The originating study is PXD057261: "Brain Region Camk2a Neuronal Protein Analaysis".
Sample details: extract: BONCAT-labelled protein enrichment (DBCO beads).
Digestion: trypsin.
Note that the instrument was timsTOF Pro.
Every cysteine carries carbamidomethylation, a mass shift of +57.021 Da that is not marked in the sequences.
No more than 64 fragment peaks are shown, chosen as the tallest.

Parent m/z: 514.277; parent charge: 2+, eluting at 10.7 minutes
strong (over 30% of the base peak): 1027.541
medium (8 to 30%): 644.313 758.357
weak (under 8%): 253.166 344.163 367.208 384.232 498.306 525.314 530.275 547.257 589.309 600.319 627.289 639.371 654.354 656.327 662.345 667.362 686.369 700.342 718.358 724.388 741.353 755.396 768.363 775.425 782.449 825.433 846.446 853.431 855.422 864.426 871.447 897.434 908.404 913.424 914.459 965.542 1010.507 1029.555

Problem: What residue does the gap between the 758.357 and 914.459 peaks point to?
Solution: For a gap of 156.102, the match is arginine (R), with residue mass 156.101.

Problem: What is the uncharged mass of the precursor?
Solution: 1026.539 Da, from (m/z − 1.00728) × 2.

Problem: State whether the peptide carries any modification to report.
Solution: The answer is no.

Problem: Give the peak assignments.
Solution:
* 253.166 = b2-NH3
* 367.208 = b3-NH3
* 384.232 = b3
* 547.257 = y4
* 627.289 = y5-NH3
* 639.371 = a5
* 644.313 = y5
* 667.362 = b5
* 724.388 = b6
* 758.357 = y6
* 825.433 = a7
* 853.431 = b7
* 897.434 = y7-NH3
* 914.459 = y7
* 1027.541 = precursor

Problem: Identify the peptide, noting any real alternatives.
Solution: LRNPWGER
Match probability: 99%

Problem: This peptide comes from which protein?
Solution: Calpain-5 (Capn5, O08688), residues 282 to 289.

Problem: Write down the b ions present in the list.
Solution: b3, b5, b6 and b7.

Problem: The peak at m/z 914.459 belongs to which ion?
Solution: The peak at m/z 914.459 is assigned to y7, which represents the last 7 residues (RNPWGER), charge 1+.